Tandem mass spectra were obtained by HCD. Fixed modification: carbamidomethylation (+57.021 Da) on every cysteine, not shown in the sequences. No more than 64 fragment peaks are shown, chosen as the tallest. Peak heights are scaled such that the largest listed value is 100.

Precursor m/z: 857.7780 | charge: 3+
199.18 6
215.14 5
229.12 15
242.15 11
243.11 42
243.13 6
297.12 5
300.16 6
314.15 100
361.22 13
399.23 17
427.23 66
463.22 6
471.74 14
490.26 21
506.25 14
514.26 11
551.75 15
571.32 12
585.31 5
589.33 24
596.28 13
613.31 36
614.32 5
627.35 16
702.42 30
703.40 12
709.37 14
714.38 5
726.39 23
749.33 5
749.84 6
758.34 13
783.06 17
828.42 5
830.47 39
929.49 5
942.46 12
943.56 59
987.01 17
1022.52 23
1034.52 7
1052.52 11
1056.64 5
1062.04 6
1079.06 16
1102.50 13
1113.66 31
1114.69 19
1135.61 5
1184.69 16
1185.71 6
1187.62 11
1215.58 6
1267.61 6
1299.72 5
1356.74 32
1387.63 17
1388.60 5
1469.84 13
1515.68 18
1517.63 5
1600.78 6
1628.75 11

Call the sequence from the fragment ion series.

Charge 3+ and m/z 857.7780 put the neutral mass of the precursor at 2570.312 Da.

We read the y series from the C-terminus, starting from water plus a proton (19.018):
y(n) 361.22: +342.20 = a stretch of undetermined residues
y(n) 490.26: +129.04 = E
y(n) 589.33: +99.07 = V
y(n) 702.42: +113.09 = L/I
y(n) 830.47: +128.05 = Q
y(n) 943.56: +113.09 = L/I
y(n) 1056.64: +113.08 = L/I
y(n) 1113.66: +57.02 = G
y(n) 1184.69: +71.03 = A
y(n) 1299.72: +115.03 = D
y(n) 1356.74: +57.02 = G
y(n) 1469.84: +113.10 = L/I
MH+ exceeds the last y ion by 1101.48, corresponding to a stretch of undetermined residues

The b-ion series, read from the N-terminus, with a start of 1.007 (one proton):
b(n) 399.23: +398.22 = a stretch of undetermined residues
b(n) 514.26: +115.03 = D
b(n) 627.35: +113.09 = L/I
b(n) 714.38: +87.03 = S
b(n) 828.42: +114.04 = N
b(n) 942.46: +114.04 = N
b(n) 1102.50: +160.04 = C(+57.02)
b(n) 1215.58: +113.08 = L/I
b(n) 1387.63: +172.05 = perhaps D + G (order unknown)
b(n) 1515.68: +128.05 = perhaps Q, or A + G (order unknown)
b(n) 1628.75: +113.07 = L/I

So far the sequence reads [398.22]DLSNNCLGDAGLLQLVE[342.20], with masses in place of the unread parts. Read L as L or I.

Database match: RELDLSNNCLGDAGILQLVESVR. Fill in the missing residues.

REL accounts for the 398.22 gap (calc. 398.228).
SVR accounts for the 342.20 gap (calc. 342.202).
Whole peptide: calculated 2570.312 Da, measured 2570.312.

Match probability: 99%
Assigned peaks:
m/z 215.14: int EL-CO
m/z 229.12: int LD
m/z 242.15: int LQ
m/z 243.13: int EL
m/z 361.22: y3
m/z 399.23: b3
m/z 463.22: b8-NH3^2
m/z 471.74: b8^2
m/z 490.26: y4
m/z 514.26: b4
m/z 551.75: b9^2
m/z 571.32: y5-H2O
m/z 589.33: y5
m/z 627.35: b5
m/z 702.42: y6
m/z 714.38: b6
m/z 749.33: b14-H2O^2
m/z 749.84: b14-NH3^2
m/z 758.34: b14^2
m/z 828.42: b7
m/z 830.47: y7
m/z 929.49: y17^2
m/z 942.46: b8
m/z 943.56: y8
m/z 1056.64: y9
m/z 1102.50: b9
m/z 1113.66: y10
m/z 1184.69: y11
m/z 1215.58: b10
m/z 1299.72: y12
m/z 1356.74: y13
m/z 1387.63: b12
m/z 1469.84: y14
m/z 1515.68: b14
m/z 1600.78: a15
m/z 1628.75: b15